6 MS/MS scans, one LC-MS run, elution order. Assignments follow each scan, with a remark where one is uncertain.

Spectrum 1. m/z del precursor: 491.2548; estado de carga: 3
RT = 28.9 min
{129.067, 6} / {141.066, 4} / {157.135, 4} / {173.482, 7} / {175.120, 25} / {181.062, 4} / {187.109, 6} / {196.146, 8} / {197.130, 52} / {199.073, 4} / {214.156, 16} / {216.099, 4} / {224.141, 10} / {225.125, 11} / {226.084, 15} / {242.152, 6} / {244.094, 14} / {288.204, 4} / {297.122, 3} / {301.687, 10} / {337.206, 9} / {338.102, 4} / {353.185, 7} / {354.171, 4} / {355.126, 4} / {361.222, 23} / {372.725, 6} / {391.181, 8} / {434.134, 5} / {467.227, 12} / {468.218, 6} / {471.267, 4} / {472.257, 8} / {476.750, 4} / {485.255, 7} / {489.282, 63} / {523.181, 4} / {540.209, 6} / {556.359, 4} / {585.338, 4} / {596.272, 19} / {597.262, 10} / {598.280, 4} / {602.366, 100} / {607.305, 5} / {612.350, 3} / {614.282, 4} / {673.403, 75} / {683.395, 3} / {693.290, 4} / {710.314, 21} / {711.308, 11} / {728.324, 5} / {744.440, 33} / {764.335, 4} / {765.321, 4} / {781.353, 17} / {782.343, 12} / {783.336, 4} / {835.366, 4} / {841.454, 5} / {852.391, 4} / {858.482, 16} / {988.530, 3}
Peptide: QLENENAALQK[Carboxymethyl]R
Reliability: leaning, 75%
Peak assignments: 602.366 y4, 673.403 y5, 489.282 y3, 744.440 y6, 175.120 y1, 361.222 y2, 710.314 b6-H2O, 596.272 b5-H2O, 781.353 b7-H2O, 858.482 y7, 214.156 a2, 226.084 internal-EN-H2O, 244.094 internal-EN, 782.343 b7-NH3, 467.227 b4-H2O, 225.125 b2-NH3, 301.687 y4^2, 224.141 b2-H2O, 337.206 y5^2, 472.257 y3-NH3, 353.185 b3-H2O, 485.255 prec-H2O^3, 242.152 b2, 372.725 y6^2, 728.324 b6, 841.454 y7-NH3, 614.282 b5, 852.391 b8-H2O, 471.267 y3-H2O, 216.099 internal-EN-CO, 585.338 y4-NH3, 354.171 b3-NH3

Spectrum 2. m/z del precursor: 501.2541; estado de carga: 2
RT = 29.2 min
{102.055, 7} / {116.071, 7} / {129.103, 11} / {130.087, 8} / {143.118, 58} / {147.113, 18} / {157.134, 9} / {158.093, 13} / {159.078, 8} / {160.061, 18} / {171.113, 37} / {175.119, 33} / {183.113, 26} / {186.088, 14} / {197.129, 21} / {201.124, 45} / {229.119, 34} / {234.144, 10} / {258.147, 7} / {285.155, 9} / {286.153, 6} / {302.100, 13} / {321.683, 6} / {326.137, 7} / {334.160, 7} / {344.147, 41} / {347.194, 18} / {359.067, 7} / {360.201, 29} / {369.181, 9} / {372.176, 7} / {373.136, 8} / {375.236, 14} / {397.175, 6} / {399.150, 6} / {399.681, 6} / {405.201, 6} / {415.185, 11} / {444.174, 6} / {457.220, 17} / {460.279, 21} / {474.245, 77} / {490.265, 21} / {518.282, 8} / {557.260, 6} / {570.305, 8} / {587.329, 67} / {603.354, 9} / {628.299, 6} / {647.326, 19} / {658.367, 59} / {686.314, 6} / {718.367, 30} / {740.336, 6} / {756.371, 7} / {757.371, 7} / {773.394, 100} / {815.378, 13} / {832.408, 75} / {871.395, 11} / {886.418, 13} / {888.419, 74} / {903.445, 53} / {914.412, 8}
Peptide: LDDALNGQR
Reliability: confident, 99%
Peak assignments: 773.394 y7, 474.245 y4, 888.419 y8, 587.329 y5, 658.367 y6, 201.124 a2, 344.147 b3, 229.119 b2, 175.119 y1, 360.201 y3, 457.220 y4-NH3, 186.088 internal-GQ, 302.100 internal-DDA, 158.093 y1-NH3, 871.395 y8-NH3, 415.185 b4, 285.155 internal-LNG, 570.305 y5-NH3, 326.137 b3-H2O, 756.371 y7-NH3, 397.175 b4-H2O, 286.153 y2-NH3

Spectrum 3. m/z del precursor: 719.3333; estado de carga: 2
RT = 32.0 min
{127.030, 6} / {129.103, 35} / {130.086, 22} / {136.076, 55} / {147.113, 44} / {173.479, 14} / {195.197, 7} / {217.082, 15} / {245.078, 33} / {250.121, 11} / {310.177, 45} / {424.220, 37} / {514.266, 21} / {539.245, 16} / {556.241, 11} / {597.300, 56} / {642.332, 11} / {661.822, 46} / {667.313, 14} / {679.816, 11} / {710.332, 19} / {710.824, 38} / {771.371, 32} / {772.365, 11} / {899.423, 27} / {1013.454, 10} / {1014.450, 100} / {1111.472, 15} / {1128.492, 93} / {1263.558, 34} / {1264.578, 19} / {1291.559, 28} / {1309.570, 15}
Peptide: DELRQEQDNYK
Reliability: confident, 99%
Peak assignments: 1014.450 b8, 1128.492 b9, 597.300 y9^2, 136.076 immonium Y, 661.822 y10^2, 310.177 y2, 147.113 y1, 710.824 prec-NH3^2, 424.220 y3, 129.103 y1-H2O, 1263.558 a10, 245.078 b2, 771.371 b6, 1291.559 b10, 899.423 b7, 130.086 y1-NH3, 514.266 b4, 710.332 prec-H2O^2, 539.245 y4, 1111.472 b9-NH3, 217.082 a2, 556.241 b9-NH3^2

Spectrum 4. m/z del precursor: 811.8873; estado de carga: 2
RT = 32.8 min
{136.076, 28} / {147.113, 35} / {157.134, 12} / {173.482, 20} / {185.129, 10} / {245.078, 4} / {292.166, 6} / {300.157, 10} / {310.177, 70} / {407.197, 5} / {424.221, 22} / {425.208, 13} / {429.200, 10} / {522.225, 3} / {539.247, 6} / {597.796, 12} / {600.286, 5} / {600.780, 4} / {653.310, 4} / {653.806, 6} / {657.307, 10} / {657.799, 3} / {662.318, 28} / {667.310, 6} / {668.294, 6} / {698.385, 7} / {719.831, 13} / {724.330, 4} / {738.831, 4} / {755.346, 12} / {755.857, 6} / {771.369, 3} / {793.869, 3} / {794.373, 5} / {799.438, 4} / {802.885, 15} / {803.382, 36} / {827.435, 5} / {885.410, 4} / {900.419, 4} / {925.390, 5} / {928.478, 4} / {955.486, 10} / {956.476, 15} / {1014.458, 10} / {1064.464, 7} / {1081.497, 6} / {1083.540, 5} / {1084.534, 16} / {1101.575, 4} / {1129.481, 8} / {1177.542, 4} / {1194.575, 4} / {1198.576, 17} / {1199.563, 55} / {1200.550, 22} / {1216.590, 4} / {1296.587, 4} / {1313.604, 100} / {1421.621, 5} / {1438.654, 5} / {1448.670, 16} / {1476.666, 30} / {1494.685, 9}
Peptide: LADELRQ[Deamidated]EQDNYK
Reliability: leaning, 80%
Other possibilities: LADELRQEQ[Deamidated]DNYK - doubtful, 15%
Localization is not certain.
Peak assignments (top candidate): 1313.604 b11, 310.177 y2, 1199.563 b10, 803.382 prec-NH3^2, 147.113 y1, 1476.666 b12, 136.076 immonium Y, 662.318 y10^2, 424.221 y3, 1448.670 a12, 1084.534 b9, 956.476 b8, 802.885 prec-H2O^2, 719.831 y11^2, 157.134 a2, 755.346 y12^2, 597.796 y9^2, 657.307 b11^2, 429.200 b4, 300.157 b3, 185.129 b2, 698.385 b6, 1064.464 y8-NH3, 539.247 y4, 667.310 y5, 653.806 y10-NH3^2, 1081.497 y8, 292.166 y2-H2O, 600.286 b10^2, 925.390 y7, 1438.654 y11, 1421.621 y11-NH3, 827.435 b7, 407.197 y3-NH3, 1194.575 y9, 653.310 y10-H2O^2, 1296.587 b11-NH3, 738.831 b12^2, 799.438 a7, 928.478 a8, 245.078 internal-DE, 1177.542 y9-NH3, 522.225 y4-NH3

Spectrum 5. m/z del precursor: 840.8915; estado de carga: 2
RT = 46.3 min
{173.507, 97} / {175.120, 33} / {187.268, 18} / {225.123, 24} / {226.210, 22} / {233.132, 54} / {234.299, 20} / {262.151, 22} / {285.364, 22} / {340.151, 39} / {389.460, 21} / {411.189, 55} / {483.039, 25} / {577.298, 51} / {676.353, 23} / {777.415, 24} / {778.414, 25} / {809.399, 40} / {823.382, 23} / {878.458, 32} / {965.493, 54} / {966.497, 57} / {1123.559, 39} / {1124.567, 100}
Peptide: LE[Dehydrated]DAM[Oxidation]GTSTTVSEVSR
Reliability: leaning, 80%
Other possibilities: LED[Dehydrated]AM[Oxidation]GTSTTVSEVSR - doubtful, 5%
Localization is not certain.
Peak assignments (top candidate): 966.497 y9+i, 411.189 b4, 965.493 y9, 577.298 y5, 1123.559 y11, 340.151 b3, 175.120 y1, 878.458 y8, 777.415 y7, 225.123 b2, 676.353 y6, 262.151 y2

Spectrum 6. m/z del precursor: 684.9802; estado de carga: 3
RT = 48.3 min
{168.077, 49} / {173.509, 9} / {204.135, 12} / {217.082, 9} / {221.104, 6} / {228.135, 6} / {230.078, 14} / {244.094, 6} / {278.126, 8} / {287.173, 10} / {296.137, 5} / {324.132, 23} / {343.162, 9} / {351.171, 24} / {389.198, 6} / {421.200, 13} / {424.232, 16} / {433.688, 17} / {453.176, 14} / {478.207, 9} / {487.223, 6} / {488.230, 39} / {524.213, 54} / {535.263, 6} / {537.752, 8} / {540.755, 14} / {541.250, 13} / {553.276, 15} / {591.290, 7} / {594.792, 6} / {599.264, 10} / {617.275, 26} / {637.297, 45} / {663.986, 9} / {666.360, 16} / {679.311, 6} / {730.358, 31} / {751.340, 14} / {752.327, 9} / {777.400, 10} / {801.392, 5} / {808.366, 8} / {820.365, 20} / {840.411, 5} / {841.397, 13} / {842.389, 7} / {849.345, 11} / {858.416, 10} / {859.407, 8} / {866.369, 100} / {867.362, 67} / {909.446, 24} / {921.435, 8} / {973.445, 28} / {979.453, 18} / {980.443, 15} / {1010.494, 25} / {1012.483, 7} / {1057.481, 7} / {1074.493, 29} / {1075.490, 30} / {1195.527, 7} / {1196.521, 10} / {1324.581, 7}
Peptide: no reliable match

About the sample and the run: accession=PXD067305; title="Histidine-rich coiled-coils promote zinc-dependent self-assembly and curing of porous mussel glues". Material from Mytilus edulis was analysed. The study examines a histidine-rich mussel foot protein (mefp-12) and its role in zinc-dependent assembly and curing of mussel adhesive plaques. Gel bands of mussel glue proteins were analysed by proteomics to identify proteins. Gel bands reduced with DTT, alkylated with iodoacetic acid, trypsin digested; nano-LC on Acclaim PepMap C18, 3 h 2-35% acetonitrile gradient; Orbitrap Fusion, MS1 120,000 resolution, HCD MS2 at top speed. Proteolysis: trypsin. Analysis was carried out on Orbitrap Fusion.